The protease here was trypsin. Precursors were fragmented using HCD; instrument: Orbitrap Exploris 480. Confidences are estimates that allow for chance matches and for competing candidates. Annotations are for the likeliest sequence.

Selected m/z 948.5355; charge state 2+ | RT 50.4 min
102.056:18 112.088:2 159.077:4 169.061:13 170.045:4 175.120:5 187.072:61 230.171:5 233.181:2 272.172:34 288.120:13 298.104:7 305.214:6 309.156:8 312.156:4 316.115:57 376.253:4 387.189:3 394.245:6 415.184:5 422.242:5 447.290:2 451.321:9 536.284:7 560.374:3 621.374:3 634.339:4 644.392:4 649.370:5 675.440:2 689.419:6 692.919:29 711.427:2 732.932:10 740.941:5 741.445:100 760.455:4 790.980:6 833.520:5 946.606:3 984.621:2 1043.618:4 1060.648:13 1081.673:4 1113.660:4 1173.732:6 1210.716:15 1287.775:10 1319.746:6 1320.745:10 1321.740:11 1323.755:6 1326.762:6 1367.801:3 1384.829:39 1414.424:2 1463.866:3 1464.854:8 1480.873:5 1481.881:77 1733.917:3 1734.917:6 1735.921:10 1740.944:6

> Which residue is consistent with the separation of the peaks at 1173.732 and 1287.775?
A difference of 114.043 is observed; it matches asparagine (N), residue mass 114.043.

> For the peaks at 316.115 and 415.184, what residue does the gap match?
The difference is 99.069, which corresponds to valine (V), residue mass 99.068.

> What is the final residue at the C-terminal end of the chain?
Arginine, written R.

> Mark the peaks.
102.056 a1
112.088 imm R-NH3
159.077 a2
169.061 b2-H2O
175.120 y1
187.072 b2
272.172 y2
288.120 a3
298.104 b3-H2O
305.214 cleaved tag
309.156 PPN internal
316.115 b3
387.189 a4
415.184 b4
422.242 PPNI internal
536.284 PPNIN internal
644.392 y8++
649.370 PPNINI internal
675.440 IK(+304.21)E internal
692.919 y9++
732.932 y10-NH3++
741.445 y10++
790.980 y11++
833.520 y4
946.606 y5
984.621 PNINIK(+304.21) internal
1043.618 y6-NH3
1060.648 y6
1173.732 y7
1287.775 y8
1367.801 y9-NH3
1384.829 y9
1463.866 y10-H2O
1464.854 y10-NH3
1481.881 y10

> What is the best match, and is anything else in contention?
1) (+42.01)-SGEVPPNINIK(+304.21)EPR, probability 0.99

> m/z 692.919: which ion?
m/z 692.919 is assigned as y9++, that is, the last 9 residues (PNINIKEPR), charge 2+.

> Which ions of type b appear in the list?
b2, b3 and b4.

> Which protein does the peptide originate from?
Sideroflexin-1 (Sfxn1, Q99JR1), residues 2 to 15.

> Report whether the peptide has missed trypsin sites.
Cleavage was missed after K11, for a total of 1.